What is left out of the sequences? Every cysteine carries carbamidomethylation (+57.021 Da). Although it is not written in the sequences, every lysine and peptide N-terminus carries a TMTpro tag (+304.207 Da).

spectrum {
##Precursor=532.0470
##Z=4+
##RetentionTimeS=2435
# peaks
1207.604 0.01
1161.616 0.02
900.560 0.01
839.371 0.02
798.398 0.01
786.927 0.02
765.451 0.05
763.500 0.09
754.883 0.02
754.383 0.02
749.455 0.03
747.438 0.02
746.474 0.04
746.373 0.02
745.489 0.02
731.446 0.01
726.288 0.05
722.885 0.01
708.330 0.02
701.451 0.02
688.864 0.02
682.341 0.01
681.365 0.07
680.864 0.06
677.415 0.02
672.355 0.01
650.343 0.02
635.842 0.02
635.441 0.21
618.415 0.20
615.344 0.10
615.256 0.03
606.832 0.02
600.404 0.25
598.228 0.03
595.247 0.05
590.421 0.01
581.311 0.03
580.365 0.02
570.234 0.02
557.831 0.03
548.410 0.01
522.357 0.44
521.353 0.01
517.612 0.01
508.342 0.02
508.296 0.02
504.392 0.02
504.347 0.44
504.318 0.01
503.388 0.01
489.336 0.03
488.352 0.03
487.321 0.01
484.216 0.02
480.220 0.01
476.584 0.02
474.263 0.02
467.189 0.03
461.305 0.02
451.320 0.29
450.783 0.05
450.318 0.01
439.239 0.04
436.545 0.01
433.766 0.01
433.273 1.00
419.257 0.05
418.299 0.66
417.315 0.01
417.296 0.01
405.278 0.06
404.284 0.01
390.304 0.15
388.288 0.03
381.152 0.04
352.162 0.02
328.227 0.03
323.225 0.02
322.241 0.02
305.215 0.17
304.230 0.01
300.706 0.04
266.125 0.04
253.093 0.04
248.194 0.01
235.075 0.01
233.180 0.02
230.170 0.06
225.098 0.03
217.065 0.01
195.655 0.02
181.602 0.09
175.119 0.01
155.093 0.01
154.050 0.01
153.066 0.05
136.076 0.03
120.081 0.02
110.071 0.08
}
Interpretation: ILSM[Oxidation]MDVDHQIAK - 0.75 or ILSMM[Oxidation]DVDHQIAK - 0.25
Positional isomers that this scan does not fully resolve.
Neutral mass: 2124.159 Da
Peak identities (first sequence):
y1 +K 451.320
y2 +A 522.357
y3 +I 635.441
y4 +Q 763.500
y5 +H 900.560
y5^2 450.783
y6^2 +D 508.296
y7^2 +V 557.831
y8^2 +D 615.344
y9^2 +M 680.864
y10^2 +M[Oxidation] 754.383
b1 +I 418.299
b3 +LS 618.415
b4 +M[Oxidation] 765.451
y2-H2O 504.347
y4-H2O 745.489
y4-NH3 746.474
y8-NH3^2 606.832
y9-NH3^2 672.355
b3-H2O 600.404
b4-CH4SO 701.451
b4-H2O 747.438
b8-CH4SO 1161.616
b8-H2O 1207.604
a1 390.304
a2 503.388
a3 590.421
SM[Oxidation]-H2O internal 217.065
DH-CO internal 225.098
SM[Oxidation] internal 235.075
DH internal 253.093
HQ internal 266.125
VDH internal 352.162
DHQ internal 381.152
DVDH internal 467.189
VDHQ internal 480.220
imm(H) 110.071
intact tag 305.215
y9^2 13C 681.365
y10^2 13C 754.883

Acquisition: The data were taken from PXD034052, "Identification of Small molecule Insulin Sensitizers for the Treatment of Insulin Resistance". This sample is of Mus musculus origin. Proteins were digested with trypsin. Instrument = Orbitrap Eclipse; fragmentation = HCD.